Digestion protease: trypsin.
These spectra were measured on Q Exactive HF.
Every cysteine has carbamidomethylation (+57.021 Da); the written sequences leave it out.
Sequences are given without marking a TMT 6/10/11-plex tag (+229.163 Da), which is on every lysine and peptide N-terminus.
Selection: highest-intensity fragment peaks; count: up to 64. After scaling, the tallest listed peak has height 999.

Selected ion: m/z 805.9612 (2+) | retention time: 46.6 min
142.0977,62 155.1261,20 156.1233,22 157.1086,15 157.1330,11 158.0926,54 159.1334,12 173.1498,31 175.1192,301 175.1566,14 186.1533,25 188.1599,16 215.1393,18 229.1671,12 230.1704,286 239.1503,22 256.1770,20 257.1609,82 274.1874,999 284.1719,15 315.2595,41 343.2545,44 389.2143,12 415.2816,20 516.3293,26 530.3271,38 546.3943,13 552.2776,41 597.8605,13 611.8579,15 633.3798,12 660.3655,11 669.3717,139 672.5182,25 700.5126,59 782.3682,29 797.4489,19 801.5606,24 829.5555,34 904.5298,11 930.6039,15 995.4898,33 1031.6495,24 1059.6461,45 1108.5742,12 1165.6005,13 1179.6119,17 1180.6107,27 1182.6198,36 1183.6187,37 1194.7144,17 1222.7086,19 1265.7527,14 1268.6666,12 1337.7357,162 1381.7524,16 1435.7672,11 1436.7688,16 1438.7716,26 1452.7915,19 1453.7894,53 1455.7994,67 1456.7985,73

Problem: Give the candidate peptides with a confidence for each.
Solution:
#1 LKETEYDVR | 99%

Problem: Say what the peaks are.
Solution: y1 (175.1192) | y2 (274.1874) | y3 (389.2143) | y4 (552.2776) | y6 (782.3682) | y8 (1268.6666) | b1 (343.2545) | b2 (700.5126) | b3 (829.5555) | b4 (930.6039) | b5 (1059.6461) | b5^2+ (530.3271) | b6 (1222.7086) | b6^2+ (611.8579) | b7 (1337.7357) | b7^2+ (669.3717) | y1-H2O (157.1086) | y1-NH3 (158.0926) | y2-H2O (256.1770) | y2-NH3 (257.1609) | b7-H2O^2+ (660.3655) | a1 (315.2595) | a2 (672.5182) | a3 (801.5606) | a5 (1031.6495) | a6 (1194.7144) | p-NH3^2+ (797.4489) | tag ion (230.1704)

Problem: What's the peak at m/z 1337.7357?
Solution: The signal at m/z 1337.7357 corresponds to b7, namely the first 7 residues (LKETEYD), charge 1+.

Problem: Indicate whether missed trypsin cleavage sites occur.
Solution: 1, C-terminal to K2.

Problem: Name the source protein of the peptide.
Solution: Arginase-1 (Arg1, Q61176), residues 40 to 48.

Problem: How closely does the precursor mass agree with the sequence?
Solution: The expected m/z is 805.9613, making the error -0.2 ppm.